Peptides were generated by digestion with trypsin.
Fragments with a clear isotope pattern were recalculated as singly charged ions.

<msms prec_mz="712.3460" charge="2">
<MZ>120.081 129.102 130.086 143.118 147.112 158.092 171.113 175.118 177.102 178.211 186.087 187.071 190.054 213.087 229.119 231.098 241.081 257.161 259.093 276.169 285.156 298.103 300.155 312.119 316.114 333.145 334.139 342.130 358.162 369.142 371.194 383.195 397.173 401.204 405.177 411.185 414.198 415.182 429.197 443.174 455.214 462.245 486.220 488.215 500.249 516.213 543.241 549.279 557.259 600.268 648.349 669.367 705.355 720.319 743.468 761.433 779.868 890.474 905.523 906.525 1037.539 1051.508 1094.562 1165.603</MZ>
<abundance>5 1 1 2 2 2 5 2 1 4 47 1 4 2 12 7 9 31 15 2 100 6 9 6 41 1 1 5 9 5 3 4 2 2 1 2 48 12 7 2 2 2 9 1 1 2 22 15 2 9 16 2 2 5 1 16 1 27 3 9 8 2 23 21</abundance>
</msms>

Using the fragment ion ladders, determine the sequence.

Precursor record: m/z 712.3460 | charge 2+ | neutral mass 1422.677 Da.

Here is the y series, read from the C-terminus and starting from water plus a proton (19.018):
y1 175.118: +156.100 = R
y2 276.169: +101.051 = T
y3 462.245: +186.076 = W
y4 549.279: +87.034 = S
y5 648.349: +99.070 = V
y6 761.433: +113.084 = L/I
y7 890.474: +129.041 = E
y8 1037.539: +147.065 = F
y9 1094.562: +57.023 = G
y10 1165.603: +71.041 = A
Gap from the last y ion to MH+: 258.08 = maybe E + E

What the steps support is [258.08 Da]AGFELVSWTR; they leave the rest open. Any L could be I.

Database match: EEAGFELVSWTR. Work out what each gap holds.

258.08 Da is EE, whose residues add up to 258.085.
The whole peptide comes to 1422.678 Da, against 1422.677 measured.

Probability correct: 0.99
Identified fragments: 120.08 (immonium F) | 158.09 (y1-NH3) | 175.12 (y1) | 231.10 (a2) | 241.08 (b2-H2O) | 259.09 (b2) | 276.17 (y2) | 312.12 (b3-H2O) | 334.14 (int. GFE) | 369.14 (b4-H2O) | 405.18 (int. EAGF) | 462.25 (y3) | 516.21 (b5-H2O) | 549.28 (y4) | 648.35 (y5) | 761.43 (y6) | 890.47 (y7) | 1037.54 (y8) | 1094.56 (y9) | 1165.60 (y10)